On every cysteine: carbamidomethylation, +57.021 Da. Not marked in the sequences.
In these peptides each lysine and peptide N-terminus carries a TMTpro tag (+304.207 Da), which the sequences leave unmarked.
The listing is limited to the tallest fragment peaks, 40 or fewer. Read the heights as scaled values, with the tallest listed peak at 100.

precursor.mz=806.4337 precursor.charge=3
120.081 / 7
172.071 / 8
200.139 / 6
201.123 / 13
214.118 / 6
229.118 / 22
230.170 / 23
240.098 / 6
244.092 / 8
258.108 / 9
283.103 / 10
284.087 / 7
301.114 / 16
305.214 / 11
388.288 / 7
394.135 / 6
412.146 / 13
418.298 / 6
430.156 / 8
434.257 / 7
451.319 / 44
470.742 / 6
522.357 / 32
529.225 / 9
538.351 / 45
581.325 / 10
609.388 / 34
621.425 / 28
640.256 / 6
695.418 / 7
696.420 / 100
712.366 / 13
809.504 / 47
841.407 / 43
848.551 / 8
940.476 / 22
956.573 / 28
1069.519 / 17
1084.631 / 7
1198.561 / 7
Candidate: EFMEVEEGTNVNIVAK
Confidence: very strong, 99%
PTMs: only the fixed ones
Precursor error: -0.5 ppm
Intensity explained: 35%
Backbone bonds with an ion: 11 of 15
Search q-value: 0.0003
Taxon: Homo sapiens
Observed mass: 2416.279 Da
Order taken from the database: G8-V11, N12-I13
Labelled peaks: immonium F 120.081, cleaved tag 305.214, b1 434.257, y1 451.319, y2 522.357, b2 581.325, y3 621.425, b3 712.366, b4 841.407, y5 848.551, b5 940.476, b6 1069.519, b7 1198.561

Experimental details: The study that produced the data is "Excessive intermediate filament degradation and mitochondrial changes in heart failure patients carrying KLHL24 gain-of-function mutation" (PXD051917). The sample analysed here came from Homo sapiens. Proteins were subjected to digestion with trypsin. MS2 spectra: HCD, acquired on Orbitrap Exploris 480.